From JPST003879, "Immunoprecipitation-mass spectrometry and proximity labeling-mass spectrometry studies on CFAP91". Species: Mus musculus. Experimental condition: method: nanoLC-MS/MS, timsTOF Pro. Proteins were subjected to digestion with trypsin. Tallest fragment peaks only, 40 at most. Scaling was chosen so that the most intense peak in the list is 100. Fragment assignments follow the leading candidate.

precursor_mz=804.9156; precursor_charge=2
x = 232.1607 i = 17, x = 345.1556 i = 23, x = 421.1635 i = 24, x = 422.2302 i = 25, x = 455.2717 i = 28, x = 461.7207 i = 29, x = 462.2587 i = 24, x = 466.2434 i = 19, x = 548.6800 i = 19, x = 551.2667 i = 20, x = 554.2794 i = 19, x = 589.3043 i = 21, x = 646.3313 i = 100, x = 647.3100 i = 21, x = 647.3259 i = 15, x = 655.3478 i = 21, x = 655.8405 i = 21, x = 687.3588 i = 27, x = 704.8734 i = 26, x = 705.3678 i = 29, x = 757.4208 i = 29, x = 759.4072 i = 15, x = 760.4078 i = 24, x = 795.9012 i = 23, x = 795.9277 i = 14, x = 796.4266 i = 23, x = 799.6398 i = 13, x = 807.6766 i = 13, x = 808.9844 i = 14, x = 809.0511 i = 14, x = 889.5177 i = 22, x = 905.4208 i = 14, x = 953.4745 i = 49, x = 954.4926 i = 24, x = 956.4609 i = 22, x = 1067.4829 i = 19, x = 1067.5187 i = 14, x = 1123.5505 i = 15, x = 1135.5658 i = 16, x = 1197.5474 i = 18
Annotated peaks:
ion	m/z
y5	589.3043
y7	759.4072
y8	953.4745
y9	1067.5187
y12 2+	704.8734
b10	1135.5658
y11-H2O 2+	646.3313
prec-H2O 2+	795.9277
prec-H2O 2+ iso1	796.4266
Proposed sequence: LSVIENH[Carbamidomethyl]LGDLEGR - toss-up
Neutral mass: 1607.817 Da